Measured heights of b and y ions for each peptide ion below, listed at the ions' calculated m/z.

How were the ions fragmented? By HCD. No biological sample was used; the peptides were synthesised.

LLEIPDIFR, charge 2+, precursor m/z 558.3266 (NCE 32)
175.119  5 [y1]
227.175  52 [b2]
322.187  2 [y2]
324.179  12 [y5++]
356.218  48 [b3]
380.721  1 [y6++]
435.271  14 [y3]
445.243  1 [y7++]
469.302  3 [b4]
501.785  1 [y8++]
550.298  4 [y4]
647.351  100 [y5]
760.435  24 [y6]
889.478  64 [y7]
1002.562  8 [y8]

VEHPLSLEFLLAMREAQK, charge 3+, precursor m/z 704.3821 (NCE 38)
147.113  28 [y1]
229.118  13 [b2]
275.171  3 [y2]
346.208  4 [y3]
366.177  88 [b3]
417.219  9 [y7++]
453.240  4 [b8++]
473.761  11 [y8++]
475.251  8 [y4]
530.303  4 [y9++]
576.314  14 [b5]
603.837  4 [y10++]
631.352  16 [y5]
663.346  11 [b6]
762.393  34 [y6]
768.416  13 [y13++]
776.430  14 [b7]
833.430  100 [y7]
873.485  15 [y15++]
905.473  50 [b8]
946.514  98 [y8]
1052.541  37 [b9]
1059.598  43 [y9]
1165.625  4 [b10]
1206.666  38 [y10]
1335.709  18 [y11]
1448.793  5 [y12]
1535.825  10 [y13]

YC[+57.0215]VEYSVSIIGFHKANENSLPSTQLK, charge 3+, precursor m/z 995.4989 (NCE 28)
260.197  7 [y2]
324.101  100 [b2]
388.255  12 [y3]
423.170  28 [b3]
552.212  30 [b4]
673.388  75 [y6]
885.960  8 [y16++]
942.502  19 [y17++]
999.044  16 [y18++]
1042.560  28 [y19++]
1092.095  12 [y20++]
1135.611  21 [y21++]
1217.142  24 [y22++]
1230.632  12 [y11]
1281.664  27 [y23++]
1301.670  21 [y12]
1331.198  12 [y24++]
1566.823  8 [y14]
1770.913  12 [y16]

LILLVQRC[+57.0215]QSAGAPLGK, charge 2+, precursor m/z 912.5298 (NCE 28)
147.113  4 [y1]
204.134  24 [y2]
227.175  9 [b2]
317.218  4 [y3]
340.259  20 [b3]
414.271  100 [y4]
453.344  5 [b4]
485.308  5 [y5]
542.330  15 [y6]
613.367  9 [y7]
641.869  4 [b11++]
670.379  12 [b12++]
686.362  3 [y13++]
700.399  4 [y8]
705.898  5 [b13++]
742.904  10 [y14++]
799.446  15 [y15++]
836.572  4 [b7]
988.488  5 [y10]
1124.661  13 [b9]
1144.589  8 [y11]
1272.648  10 [y12]
1282.730  24 [b11]
1339.751  8 [b12]
1371.716  9 [y13]
1410.789  84 [b13]
1620.925  4 [b15]

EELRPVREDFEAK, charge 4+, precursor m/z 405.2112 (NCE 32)
147.113  72 [y1]
218.150  100 [y2]
247.634  1 [y4++]
259.092  1 [b2]
347.193  6 [y3]
364.189  5 [y9+++]
416.223  39 [y10+++]
447.719  4 [y7++]
453.917  24 [y11+++]
494.261  11 [y4]
496.932  7 [y12+++]
497.254  10 [y8++]
528.278  3 [b4]
545.780  50 [y9++]
562.788  9 [b9++]
609.288  3 [y5]
636.323  14 [b10++]
736.362  3 [b12++]
738.330  2 [y6]
993.500  1 [y8]

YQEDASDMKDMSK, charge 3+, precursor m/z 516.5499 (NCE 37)
147.113  67 [y1]
234.145  82 [y2]
292.129  48 [b2]
365.185  68 [y3]
370.177  42 [y6++]
421.172  3 [b3]
427.691  10 [y7++]
471.207  38 [y8++]
480.212  100 [y4]
506.726  35 [y9++]
536.199  4 [b4]
564.239  21 [y10++]
608.307  81 [y5]
628.760  9 [y11++]
739.348  69 [y6]
854.375  53 [y7]
941.407  72 [y8]
1012.444  26 [y9]
1127.471  17 [y10]

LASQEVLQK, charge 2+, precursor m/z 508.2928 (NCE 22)
147.113  22 [y1]
185.128  73 [b2]
244.166  5 [y4++]
272.160  10 [b3]
275.171  8 [y2]
388.255  13 [y3]
400.219  4 [b4]
416.232  57 [y7++]
451.751  11 [y8++]
487.324  10 [y4]
529.262  5 [b5]
616.366  15 [y5]
628.330  8 [b6]
744.425  15 [y6]
831.457  100 [y7]
869.473  7 [b8]
902.494  30 [y8]

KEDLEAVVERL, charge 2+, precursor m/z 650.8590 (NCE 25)
258.145  18 [b2]
288.203  19 [y2]
373.172  41 [b3]
417.246  18 [y3]
486.256  26 [b4]
516.314  41 [y4]
585.312  40 [b10++]
686.420  87 [y6]
785.404  28 [b7]
815.462  79 [y7]
884.472  10 [b8]
928.546  58 [y8]
1013.515  9 [b9]
1043.573  100 [y9]
1172.616  80 [y10]